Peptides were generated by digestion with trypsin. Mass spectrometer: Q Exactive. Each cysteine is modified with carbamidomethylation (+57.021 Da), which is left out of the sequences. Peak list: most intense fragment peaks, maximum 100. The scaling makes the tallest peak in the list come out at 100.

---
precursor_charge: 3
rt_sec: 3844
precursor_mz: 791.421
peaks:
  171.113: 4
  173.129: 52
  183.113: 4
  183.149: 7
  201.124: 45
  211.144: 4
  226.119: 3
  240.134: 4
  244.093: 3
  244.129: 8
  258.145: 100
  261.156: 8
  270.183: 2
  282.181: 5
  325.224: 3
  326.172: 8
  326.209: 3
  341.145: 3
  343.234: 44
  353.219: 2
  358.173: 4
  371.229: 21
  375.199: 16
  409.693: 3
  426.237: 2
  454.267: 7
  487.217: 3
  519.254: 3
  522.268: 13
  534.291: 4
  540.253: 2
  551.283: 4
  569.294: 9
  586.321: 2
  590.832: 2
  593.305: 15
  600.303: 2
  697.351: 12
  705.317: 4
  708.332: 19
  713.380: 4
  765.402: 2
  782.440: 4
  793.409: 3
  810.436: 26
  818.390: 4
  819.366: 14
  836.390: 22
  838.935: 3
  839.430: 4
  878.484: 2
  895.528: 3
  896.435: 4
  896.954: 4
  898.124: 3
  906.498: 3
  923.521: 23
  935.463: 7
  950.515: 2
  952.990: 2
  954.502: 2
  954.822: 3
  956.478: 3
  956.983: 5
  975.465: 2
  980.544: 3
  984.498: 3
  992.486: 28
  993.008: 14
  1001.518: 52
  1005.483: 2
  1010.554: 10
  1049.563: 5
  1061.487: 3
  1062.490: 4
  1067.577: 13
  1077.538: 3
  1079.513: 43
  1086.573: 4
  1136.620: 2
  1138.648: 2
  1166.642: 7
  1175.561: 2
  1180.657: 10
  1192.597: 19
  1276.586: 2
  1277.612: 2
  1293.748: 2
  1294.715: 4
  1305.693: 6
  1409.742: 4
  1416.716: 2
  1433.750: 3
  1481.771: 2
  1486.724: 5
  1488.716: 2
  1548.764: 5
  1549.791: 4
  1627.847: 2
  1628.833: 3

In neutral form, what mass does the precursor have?
It is 2371.241 Da, since (m/z − 1.00728) × 3 gives that value.

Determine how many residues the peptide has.
Residues: 22.

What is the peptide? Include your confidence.
SLGIPLDKDQLLSGVQDAFNNK [confident, 99%]

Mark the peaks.
- y_2 +NK, 261.156
- y_3 +N, 375.199
- y_4 +F, 522.268
- y_5 +A, 593.305
- y_6 +D, 708.332
- y_7 +Q, 836.390
- y_8 +V, 935.463
- y_9 +G, 992.486
- y_10 +S, 1079.513
- y_11 +L, 1192.597
- y_13 +QL, 1433.750
- y_14 +D, 1548.764
- y_15^2 +K, 838.935
- y_17^2 +LD, 952.990
- y_18^2 +P, 1001.518
- y_20^2 +GI, 1086.573
- b_2 +SL, 201.124
- b_3 +G, 258.145
- b_4 +I, 371.229
- b_10, 1067.577
- b_10^2, 534.291
- b_11 +L, 1180.657
- b_11^2, 590.832
- b_12 +L, 1293.748
- y_2-17, 244.129
- y_3-17, 358.173
- y_7-17, 819.366
- y_7-18^2, 409.693
- y_10-17, 1062.490
- y_11-17, 1175.561
- y_13-17, 1416.716
- y_18-17^2, 993.008
- b_2-18, 183.113
- b_3-18, 240.134
- b_4-18, 353.219
- b_10-18, 1049.563
- a_2, 173.129
- a_4, 343.234
- int LG, 171.113
- int IP-28, 183.149
- int IP, 211.144
- int DQ, 244.093
- int PLD, 326.172
- int PLDK, 454.267
- int DKDQ, 487.217
- int PLDKD, 569.294
- int PLDKDQ, 697.351
- y_15^2 13C, 839.430
- y_14 13C, 1549.791

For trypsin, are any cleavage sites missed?
Missed cleavages: 1; C-terminal to K8.

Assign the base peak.
The ion at m/z 258.145 is b_3, corresponding to the first 3 residues (SLG), charge 1+.

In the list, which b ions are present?
b2, b3, b4, b10, b11 and b12.